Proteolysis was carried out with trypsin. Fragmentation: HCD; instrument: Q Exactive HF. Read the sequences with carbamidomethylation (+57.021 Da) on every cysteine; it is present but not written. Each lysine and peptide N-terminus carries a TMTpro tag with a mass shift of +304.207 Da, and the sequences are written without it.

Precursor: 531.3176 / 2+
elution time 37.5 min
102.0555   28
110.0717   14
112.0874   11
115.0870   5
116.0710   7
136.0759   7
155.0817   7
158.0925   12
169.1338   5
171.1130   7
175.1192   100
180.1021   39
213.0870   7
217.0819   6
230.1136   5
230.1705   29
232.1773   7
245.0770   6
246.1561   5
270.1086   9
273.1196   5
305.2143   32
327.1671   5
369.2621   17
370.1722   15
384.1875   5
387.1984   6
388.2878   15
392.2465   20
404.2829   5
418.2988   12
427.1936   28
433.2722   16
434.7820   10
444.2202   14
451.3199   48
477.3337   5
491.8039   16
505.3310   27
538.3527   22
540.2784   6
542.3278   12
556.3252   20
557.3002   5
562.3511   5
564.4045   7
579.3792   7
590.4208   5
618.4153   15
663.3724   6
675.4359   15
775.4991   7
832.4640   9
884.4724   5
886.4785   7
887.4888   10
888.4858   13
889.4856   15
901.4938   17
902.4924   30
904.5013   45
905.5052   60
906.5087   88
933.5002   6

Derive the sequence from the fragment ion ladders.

A precursor at m/z 531.3176 with charge 2+ means a neutral mass of 1060.621 Da.

In the y series, reading runs from the C-terminus and begins at water plus a proton (19.018):
y1 175.1192: +156.1014 = R
y3 387.1984: +212.0792 = maybe D + P; order not shown
y4 444.2202: +57.0218 = G
y5 557.3002: +113.0800 = L/I
Subtract the last y ion from the whole peptide (MH+): 504.33 = maybe L/I + S, or T + V, after taking off the terminal +304.21; order not shown

b ions, from the N-terminus, starting at a proton (1.007):
b1 392.2465: +391.2392 = S with the terminal +304.21
b2 505.3310: +113.0845 = L/I
b3 618.4153: +113.0843 = L/I
b4 675.4359: +57.0206 = G
Subtracting water and the last b ion from MH+: 368.18 = a stretch that the mass alone does not identify

From these steps alone: SLLG[212.0792]R. L is written for L/I.

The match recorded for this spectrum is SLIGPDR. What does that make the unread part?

The gap of 212.0792 is PD, calculated 212.080.
Total: 1060.620 Da calculated, 1060.621 Da from the precursor.

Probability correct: 98%
Peaks accounted for:
y1	175.1192
cleaved tag	305.2143
y4-NH3	427.1936
b2	505.3310
b1	392.2465
b3	618.4153
y3-NH3	370.1722
b4	675.4359
y4	444.2202
y1-NH3	158.0925
R-NH3 immonium	112.0874
GPD internal	270.1086
y5-NH3	540.2784
y3	387.1984
y2-NH3	273.1196
a2	477.3337
y5	557.3002
a3	590.4208